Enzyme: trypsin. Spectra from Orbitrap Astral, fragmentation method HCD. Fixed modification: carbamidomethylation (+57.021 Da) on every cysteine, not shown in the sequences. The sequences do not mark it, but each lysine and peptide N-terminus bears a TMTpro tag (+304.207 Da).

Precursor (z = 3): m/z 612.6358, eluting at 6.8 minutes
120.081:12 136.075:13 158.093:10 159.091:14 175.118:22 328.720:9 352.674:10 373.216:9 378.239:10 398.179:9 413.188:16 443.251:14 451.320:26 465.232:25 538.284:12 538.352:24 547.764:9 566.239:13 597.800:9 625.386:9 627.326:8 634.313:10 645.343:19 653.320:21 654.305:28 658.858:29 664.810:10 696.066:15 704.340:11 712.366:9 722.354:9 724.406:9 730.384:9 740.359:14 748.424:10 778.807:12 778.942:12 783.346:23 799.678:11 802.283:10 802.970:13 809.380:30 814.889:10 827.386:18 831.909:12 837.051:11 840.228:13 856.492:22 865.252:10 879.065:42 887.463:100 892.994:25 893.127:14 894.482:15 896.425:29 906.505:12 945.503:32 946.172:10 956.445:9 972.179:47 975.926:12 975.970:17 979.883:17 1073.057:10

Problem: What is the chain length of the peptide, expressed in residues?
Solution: Length: 13 residues.

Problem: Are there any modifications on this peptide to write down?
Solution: Nope.

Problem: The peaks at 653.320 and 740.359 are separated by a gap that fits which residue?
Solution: Observed 87.039, residue mass 87.032, matched to serine (S).

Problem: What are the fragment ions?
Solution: 120.081 = imm(F); 158.093 = y1-NH3; 175.118 = y1; 443.251 = SLLE internal; 566.239 = y4-NH3; 634.313 = y11-NH3++; 653.320 = b3; 654.305 = y5; 722.354 = b4-H2O; 740.359 = b4; 783.346 = y6; 809.380 = b5-H2O; 827.386 = b5; 896.425 = y7

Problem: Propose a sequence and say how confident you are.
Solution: CSTSSLLEACTFR (firm)